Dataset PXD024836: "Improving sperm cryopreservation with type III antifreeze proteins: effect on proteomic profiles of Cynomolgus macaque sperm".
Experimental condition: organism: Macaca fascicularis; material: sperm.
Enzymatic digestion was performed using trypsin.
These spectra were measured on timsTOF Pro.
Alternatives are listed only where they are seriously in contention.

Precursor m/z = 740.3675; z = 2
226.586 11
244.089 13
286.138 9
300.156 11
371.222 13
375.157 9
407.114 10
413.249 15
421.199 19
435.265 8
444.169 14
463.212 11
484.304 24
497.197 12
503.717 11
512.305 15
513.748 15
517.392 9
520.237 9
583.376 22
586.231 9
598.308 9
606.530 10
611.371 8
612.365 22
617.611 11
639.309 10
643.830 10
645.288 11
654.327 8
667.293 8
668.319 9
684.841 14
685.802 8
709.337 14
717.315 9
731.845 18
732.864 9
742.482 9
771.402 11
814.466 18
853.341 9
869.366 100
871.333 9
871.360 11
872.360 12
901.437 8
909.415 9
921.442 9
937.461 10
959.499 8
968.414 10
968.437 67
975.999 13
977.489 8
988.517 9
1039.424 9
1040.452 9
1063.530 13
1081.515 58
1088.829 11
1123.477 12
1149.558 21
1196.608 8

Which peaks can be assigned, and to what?
435.265 -> y3, 709.337 -> y5, 869.366 -> y6, 968.437 -> y7, 1081.515 -> y8, 286.138 -> b3, 512.305 -> b5, 611.371 -> b6, 771.402 -> b7, 583.376 -> a6, 300.156 -> internal GQ(+0.98)L

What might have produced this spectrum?
1. VGQ(+0.98)LLVC(+57.02)NC(+57.02)IFR [very likely, 95%]

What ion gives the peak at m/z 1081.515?
m/z 1081.515 corresponds to y8, i.e. the last 8 residues (LVCNCIFR), charge 1+.

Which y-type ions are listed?
y3, y5, y6, y7 and y8.

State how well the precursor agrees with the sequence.
The calculated m/z equals 740.3760; accordingly, the error equals -11.4 ppm.